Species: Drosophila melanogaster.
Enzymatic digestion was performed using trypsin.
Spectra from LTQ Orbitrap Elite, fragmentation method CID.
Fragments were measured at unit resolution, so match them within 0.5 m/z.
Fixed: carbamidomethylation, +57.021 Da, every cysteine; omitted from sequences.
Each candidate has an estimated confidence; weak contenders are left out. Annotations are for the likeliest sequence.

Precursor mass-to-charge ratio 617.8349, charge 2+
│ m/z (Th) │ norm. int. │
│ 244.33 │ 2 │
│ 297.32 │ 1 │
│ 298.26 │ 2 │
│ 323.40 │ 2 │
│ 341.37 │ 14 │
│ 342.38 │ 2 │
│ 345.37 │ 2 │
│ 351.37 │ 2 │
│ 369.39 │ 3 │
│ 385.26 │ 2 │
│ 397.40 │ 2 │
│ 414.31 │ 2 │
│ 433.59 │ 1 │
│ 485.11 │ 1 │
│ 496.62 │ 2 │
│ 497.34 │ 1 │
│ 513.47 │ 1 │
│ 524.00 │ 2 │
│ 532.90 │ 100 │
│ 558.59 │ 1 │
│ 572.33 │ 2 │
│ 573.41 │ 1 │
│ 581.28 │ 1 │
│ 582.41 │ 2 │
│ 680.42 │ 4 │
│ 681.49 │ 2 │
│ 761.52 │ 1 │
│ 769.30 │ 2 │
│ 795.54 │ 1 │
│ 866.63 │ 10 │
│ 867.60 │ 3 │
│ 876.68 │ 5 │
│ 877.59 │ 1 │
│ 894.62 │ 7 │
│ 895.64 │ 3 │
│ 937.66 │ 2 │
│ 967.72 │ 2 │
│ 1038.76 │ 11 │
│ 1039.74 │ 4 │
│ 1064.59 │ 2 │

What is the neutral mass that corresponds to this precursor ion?
It comes to 1233.655 Da, via (m/z − 1.00728) × 2.

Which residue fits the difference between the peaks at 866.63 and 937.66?
Taking the difference yields 71.03, in agreement with alanine (A), residue mass 71.04.

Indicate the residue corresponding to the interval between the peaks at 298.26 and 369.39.
With a residue mass of 71.04, alanine (A) matches the gap of 71.13.

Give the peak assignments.
y2 +PK: 244.33
y3 +P: 341.37
y7(2+): 385.26
y8 +P: 866.63
y9 +A: 937.66
y10 +T: 1038.76
b3 +PVT: 298.26
b4 +A: 369.39
b9: 894.62
y6-H2O: 680.42
b4-H2O: 351.37
b9-H2O: 876.68
y8 M+1: 867.60
b9-H2O M+1: 877.59
b9 M+1: 895.64
y10 M+1: 1039.74

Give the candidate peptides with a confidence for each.
PVTAPAELDPPK, probability 99%